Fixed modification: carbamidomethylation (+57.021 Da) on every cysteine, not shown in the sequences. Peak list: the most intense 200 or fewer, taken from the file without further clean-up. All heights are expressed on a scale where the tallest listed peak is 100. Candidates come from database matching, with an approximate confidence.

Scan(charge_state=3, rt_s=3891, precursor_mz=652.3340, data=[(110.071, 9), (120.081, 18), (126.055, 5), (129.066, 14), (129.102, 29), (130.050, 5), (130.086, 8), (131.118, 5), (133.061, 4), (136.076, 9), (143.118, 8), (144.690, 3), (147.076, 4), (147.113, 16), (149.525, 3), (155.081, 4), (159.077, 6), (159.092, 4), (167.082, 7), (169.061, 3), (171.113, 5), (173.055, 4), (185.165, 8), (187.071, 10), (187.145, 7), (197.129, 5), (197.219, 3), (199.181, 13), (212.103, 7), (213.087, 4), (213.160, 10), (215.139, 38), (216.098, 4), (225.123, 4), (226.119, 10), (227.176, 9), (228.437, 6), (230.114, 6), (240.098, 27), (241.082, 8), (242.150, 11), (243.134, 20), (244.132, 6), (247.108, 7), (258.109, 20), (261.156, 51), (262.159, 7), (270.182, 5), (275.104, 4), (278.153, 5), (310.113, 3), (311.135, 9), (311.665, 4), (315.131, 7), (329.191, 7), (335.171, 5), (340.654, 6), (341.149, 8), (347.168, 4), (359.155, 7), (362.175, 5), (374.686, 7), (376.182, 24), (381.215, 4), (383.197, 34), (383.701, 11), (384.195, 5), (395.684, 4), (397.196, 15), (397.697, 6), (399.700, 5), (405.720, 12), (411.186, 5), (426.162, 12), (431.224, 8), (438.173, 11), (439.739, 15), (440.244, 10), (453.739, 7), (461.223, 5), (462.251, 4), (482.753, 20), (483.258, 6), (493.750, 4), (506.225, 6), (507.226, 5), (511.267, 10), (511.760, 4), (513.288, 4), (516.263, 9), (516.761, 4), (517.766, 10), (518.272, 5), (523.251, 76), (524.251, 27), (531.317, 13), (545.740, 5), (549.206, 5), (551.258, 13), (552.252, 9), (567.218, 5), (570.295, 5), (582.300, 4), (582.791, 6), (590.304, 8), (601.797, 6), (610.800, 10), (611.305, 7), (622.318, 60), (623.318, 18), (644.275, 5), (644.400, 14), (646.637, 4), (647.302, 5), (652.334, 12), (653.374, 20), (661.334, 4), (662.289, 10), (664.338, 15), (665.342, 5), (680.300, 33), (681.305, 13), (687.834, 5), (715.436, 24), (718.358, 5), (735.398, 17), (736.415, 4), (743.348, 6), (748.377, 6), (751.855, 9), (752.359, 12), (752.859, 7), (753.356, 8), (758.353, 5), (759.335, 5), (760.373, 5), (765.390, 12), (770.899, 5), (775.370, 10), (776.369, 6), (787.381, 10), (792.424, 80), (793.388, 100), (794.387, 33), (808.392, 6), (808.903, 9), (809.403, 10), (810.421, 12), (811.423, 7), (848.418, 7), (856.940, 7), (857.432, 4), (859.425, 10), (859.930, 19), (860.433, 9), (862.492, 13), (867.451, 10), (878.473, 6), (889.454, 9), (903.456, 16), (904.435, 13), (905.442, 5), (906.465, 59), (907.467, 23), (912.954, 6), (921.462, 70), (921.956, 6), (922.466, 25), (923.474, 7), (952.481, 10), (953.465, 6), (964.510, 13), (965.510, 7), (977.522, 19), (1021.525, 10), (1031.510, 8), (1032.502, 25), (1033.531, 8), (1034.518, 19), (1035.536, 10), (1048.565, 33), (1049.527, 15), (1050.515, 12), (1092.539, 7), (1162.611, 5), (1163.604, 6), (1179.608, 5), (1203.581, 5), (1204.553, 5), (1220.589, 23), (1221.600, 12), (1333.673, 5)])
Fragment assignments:
y1: 147.113
y2: 261.156
y3: 376.182
y4: 523.251
y5: 622.318
y5++: 311.665
y6: 735.398
y7: 792.424
y8: 921.462
y9: 1049.527
y10: 1162.611
y15++: 856.940
b2: 243.134
b6: 680.300
b6++: 340.654
b7: 793.388
b7++: 397.196
b8: 906.465
b8++: 453.739
b9: 1034.518
b9++: 517.766
b11: 1220.589
b11++: 610.800
b12: 1333.673
y1-H2O: 129.102
y1-NH3: 130.086
y2-NH3: 244.132
y3-NH3: 359.155
y4-NH3: 506.225
y8-H2O: 903.456
y8-NH3: 904.435
y9-H2O: 1031.510
y9-NH3: 1032.502
y9-H2O++: 516.263
y15-NH3++: 848.418
b2-H2O: 225.123
b6-H2O: 662.289
b7-H2O: 775.370
b11-H2O++: 601.797
a2: 215.139
a7: 765.390
a8: 878.473
precursor+++: 652.334
internal-GL-CO: 143.118
internal-EG-CO: 159.077
internal-EG-H2O: 169.061
internal-GL: 171.113
internal-GD: 173.055
internal-LV-CO: 185.165
internal-EG: 187.071
internal-LL-CO: 199.181
internal-LV: 213.160
internal-LL: 227.176
internal-QE-CO: 230.114
internal-QE-H2O: 240.098
internal-QL: 242.150
internal-QE: 258.109
internal-GLV: 270.182
internal-GDH: 310.113
internal-QEG: 315.131
internal-GDHQ: 438.173
immonium H: 110.071
immonium F: 120.081
y2 iso1: 262.159
b7++ iso1: 397.697
y9-H2O++ iso1: 516.761
b9++ iso1: 518.272
y4 iso1: 524.251
b11++ iso1: 611.305
y5 iso1: 623.318
b6 iso1: 681.305
b7-H2O iso1: 776.369
b7 iso1: 794.387
y8-NH3 iso1: 905.442
b8 iso1: 907.467
y8 iso1: 922.466
y8 iso2: 923.474
b11 iso1: 1221.600
Call: LEGDHQLLQEGLVFDNK [99%]
Mods: none | Precursor mass error: +0.3 ppm | Intensity explained: 60% | Backbone bonds with an ion: 12 of 16 | Taxon: Rattus norvegicus | Observed mass: 1953.980 Da | Stretches of unproven order: L1-E2, G3-Q6

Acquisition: The material is from Rattus norvegicus. Conditions of this sample: material: decellularized polycaprolactone fiber reinforced biotube. Peptides were generated by digestion with trypsin. Fragmentation by HCD; spectra measured on Orbitrap Fusion.